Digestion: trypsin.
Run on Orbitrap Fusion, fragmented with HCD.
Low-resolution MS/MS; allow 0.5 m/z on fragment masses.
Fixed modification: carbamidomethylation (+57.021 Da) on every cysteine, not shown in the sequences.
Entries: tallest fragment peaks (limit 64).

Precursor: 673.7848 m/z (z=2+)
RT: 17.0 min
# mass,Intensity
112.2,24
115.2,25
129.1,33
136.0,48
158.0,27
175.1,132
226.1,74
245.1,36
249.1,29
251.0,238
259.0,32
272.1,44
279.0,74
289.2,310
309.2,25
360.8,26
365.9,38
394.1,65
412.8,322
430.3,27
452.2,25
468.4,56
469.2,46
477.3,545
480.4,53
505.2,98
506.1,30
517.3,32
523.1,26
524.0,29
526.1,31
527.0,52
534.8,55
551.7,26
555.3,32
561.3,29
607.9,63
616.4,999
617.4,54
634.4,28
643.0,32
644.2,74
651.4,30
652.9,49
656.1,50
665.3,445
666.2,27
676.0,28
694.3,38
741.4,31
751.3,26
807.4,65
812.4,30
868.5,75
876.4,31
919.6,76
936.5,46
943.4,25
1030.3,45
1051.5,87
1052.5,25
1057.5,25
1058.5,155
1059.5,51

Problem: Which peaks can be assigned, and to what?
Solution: 175.1 = y1 +R | 289.2 = y2 +N | 412.8 = y6²⁺ | 477.3 = y7²⁺ +E | 616.4 = y9²⁺ +YD | 279.0 = b2 +DY | 394.1 = b3 +D | 523.1 = b4 +E | 1058.5 = b8 | 272.1 = y2-NH3 | 807.4 = y6-NH3 | 936.5 = y7-NH3 | 1051.5 = y8-NH3 | 251.0 = a2 | 505.2 = b4-H2O or y4 | 136.0 = Imm-Y | 1052.5 = y8-NH3 isotope | 1059.5 = b8 isotope

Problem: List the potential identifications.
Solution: {"DYDEYRSENR": "very high, 99%"}

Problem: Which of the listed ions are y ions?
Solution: y1, y2, y6, y7 and y9.